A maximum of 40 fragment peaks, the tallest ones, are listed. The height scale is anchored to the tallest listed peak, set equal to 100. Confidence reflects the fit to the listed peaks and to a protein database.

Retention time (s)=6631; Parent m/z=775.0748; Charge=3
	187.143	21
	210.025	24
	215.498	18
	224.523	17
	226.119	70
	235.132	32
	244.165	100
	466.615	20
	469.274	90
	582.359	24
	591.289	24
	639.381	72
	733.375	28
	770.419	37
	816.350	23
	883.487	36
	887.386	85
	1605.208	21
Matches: {"EGGC[+57.0215]LADIAPTLLEIMGLPQPK": 0.90}
PTMs: carbamidomethylation on C4
Chemical formula: C102H171N25O32S2
Calculated mass: 2322.1963 Da
Intensity explained: 67%
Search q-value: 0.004
Measured neutral mass: 2322.203 Da
Peak identities: 226.119 (int(PQ)); 244.165 (y2); 469.274 (y4); 582.359 (y5); 639.381 (y6); 770.419 (y7); 816.350 (b8); 887.386 (b9)

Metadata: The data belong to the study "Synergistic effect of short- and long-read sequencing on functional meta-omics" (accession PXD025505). Recorded for this sample: organism: human gut metagenome; material: feces; clinical group: healthy; extract: protein fraction from sequential DNA/RNA/protein extraction, in-gel tryptic digest. Peptides were generated by digestion with trypsin. The peptides were measured on Q Exactive HF.